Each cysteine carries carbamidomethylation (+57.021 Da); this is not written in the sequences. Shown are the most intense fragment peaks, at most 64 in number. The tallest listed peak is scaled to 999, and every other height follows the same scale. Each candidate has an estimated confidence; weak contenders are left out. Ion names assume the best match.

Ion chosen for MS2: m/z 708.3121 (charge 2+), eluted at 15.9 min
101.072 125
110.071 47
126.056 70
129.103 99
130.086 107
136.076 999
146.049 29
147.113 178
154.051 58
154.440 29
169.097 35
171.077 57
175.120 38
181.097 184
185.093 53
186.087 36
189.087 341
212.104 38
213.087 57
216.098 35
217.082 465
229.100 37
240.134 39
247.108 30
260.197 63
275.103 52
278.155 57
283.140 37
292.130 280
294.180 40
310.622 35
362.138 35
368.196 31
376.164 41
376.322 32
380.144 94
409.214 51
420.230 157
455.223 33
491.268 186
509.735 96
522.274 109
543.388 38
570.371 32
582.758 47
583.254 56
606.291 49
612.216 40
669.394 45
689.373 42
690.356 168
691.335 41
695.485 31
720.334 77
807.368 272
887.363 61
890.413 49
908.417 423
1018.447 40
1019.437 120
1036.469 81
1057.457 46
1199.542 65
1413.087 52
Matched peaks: 147.113 y1, 260.197 y2, 420.230 y3, 491.268 y4, 606.291 y5, 720.334 y6, 807.368 y7, 908.417 y8, 1036.469 y9, 1199.542 y10, 217.082 b2, 380.144 b3, 129.103 y1-H2O, 130.086 y1-NH3, 890.413 y8-H2O, 1019.437 y9-NH3, 509.735 y9-H2O(2+), 362.138 b3-H2O, 189.087 a2, 292.130 int YQ, 101.072 Q immonium, 136.076 Y immonium
Assignment: SEYQTSNDACIK
Match confidence: 99%
Not ruled out: none in contention
Modifications: only the fixed ones
Molecular formula: C57H90N16O24S
Precursor error: +4.4 ppm
Bond coverage: 10 of 11
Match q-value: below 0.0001
Precursor neutral mass: 1414.610 Da
Order not shown by the fragments: S1-E2

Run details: Digested with trypsin. MS2 fragmentation method: HCD.